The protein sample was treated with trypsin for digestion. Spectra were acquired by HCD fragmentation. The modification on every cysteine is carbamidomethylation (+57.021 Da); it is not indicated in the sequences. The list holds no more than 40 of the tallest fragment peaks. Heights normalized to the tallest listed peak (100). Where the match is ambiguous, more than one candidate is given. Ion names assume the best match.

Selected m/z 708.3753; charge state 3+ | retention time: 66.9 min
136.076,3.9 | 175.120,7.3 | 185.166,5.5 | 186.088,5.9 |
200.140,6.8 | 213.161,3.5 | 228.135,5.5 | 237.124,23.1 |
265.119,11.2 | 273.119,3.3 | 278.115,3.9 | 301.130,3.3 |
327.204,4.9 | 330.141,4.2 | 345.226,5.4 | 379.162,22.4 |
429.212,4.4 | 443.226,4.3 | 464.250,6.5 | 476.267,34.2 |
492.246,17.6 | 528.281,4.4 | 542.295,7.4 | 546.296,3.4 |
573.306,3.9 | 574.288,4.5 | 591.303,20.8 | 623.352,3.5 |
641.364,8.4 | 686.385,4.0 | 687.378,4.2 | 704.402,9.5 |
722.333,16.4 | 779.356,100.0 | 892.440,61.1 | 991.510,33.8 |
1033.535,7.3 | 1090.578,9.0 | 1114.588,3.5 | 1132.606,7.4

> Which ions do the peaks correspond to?
136.076,immonium Y
175.120,y1
185.166,int(IV-CO)
186.088,int(GQ)
200.140,int(NI-CO)
213.161,int(IV)
228.135,int(NI)
237.124,a2
265.119,b2
273.119,int(SGQ)
278.115,int(YN)
327.204,int(NIV)
330.141,int(GSGQ)
345.226,y3
379.162,b3
464.250,a4
476.267,y4
492.246,b4
573.306,b5-H2O
574.288,b5-NH3
686.385,b6-H2O
687.378,b6-NH3
704.402,b6
722.333,y6
779.356,y7
892.440,y8
991.510,y9
1033.535,b10
1090.578,y10
1114.588,b11-H2O
1132.606,b11

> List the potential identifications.
* TYNIVLGSGQVVLGMDMGLR [99%]

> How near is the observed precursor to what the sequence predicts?
Theoretical m/z = 708.3711, thus error = +5.9 ppm.

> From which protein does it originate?
Peptidyl-prolyl cis-trans isomerase FKBP9 (FKBP9, O95302), residues 415 to 434.